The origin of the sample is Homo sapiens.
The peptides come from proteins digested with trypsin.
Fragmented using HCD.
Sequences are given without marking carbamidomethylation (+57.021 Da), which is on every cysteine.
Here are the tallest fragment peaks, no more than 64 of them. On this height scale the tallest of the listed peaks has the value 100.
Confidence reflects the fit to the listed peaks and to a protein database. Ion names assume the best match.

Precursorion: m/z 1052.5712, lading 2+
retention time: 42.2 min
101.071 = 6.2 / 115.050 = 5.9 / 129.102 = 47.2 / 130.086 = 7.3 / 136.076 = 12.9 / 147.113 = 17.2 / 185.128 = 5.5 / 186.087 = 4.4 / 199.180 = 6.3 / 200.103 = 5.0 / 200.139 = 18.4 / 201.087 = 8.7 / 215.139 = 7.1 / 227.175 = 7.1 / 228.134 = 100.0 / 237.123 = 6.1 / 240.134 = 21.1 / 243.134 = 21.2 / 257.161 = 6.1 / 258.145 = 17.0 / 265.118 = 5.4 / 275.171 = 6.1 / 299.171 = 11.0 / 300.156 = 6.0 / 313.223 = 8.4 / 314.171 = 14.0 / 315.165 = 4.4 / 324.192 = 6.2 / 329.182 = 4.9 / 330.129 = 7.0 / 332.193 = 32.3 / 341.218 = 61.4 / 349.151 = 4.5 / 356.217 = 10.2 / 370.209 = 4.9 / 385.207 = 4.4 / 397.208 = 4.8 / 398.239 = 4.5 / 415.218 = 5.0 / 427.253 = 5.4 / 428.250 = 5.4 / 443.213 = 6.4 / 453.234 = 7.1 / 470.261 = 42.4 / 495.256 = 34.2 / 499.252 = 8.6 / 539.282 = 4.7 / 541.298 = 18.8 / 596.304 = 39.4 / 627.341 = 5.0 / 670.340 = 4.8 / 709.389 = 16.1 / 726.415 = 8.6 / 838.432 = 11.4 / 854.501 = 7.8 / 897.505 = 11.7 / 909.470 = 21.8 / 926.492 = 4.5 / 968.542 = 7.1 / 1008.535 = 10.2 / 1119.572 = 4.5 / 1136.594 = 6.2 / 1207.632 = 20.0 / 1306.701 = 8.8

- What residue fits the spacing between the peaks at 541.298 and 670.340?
  The match is glutamate (E): gap 129.042, residue mass 129.043.

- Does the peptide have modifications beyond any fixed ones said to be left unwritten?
  Yes. Mods: carbamylation on the N-terminus.

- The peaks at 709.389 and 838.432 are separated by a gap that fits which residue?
  With a residue mass of 129.043, glutamate (E) matches the gap of 129.043.

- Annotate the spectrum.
  - 147.113: y1 +K
- 275.171: y2 +Q
- 332.193: y3 +G
- 495.256: y4 +Y
- 596.304: y5 +T
- 709.389: y6 +I
- 838.432: y7 +E
- 909.470: y8 +A
- 1008.535: y9 +V
- 1136.594: y10 +Q
- 1207.632: y11 +A
- 1306.701: y12 +V
- 115.050: b1 +(carb)-A
- 228.134: b2 +L
- 341.218: b3 +I
- 470.261: b4 +E
- 541.298: b5 +A
- 670.340: b6 +E
- 897.505: b8 +KV
- 968.542: b9 +A
- 129.102: y1-18
- 130.086: y1-17
- 257.161: y2-18
- 258.145: y2-17
- 315.165: y3-17
- 1119.572: y10-17
- 200.139: a2
- 313.223: a3
- 186.087: internal GQ
- 199.180: internal LI-28
- 200.103: internal AQ
- 201.087: internal EA
- 215.139: internal IT
- 227.175: internal LI
- 237.123: internal TY-28
- 243.134: internal IE
- 265.118: internal TY
- 299.171: internal VAQ
- 300.156: internal VAE
- 314.171: internal IEA
- 329.182: internal AEK
- 330.129: internal EAE
- 349.151: internal YGQ
- 356.217: internal LIE
- 370.209: internal AQVA
- 398.239: internal VAQV
- 415.218: internal AEIT
- 427.253: internal LIEA
- 428.250: internal AEKV
- 443.213: internal IEAE
- 101.071: Q immonium
- 136.076: Y immonium

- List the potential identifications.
  (carb)-ALIEAEKVAQVAEITYGQK
Confidence: 99%

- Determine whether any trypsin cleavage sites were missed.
  It contains 1, located after K7.

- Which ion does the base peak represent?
  You are looking at b2 at m/z 228.134, which corresponds to the first 2 residues (AL), charge 1+.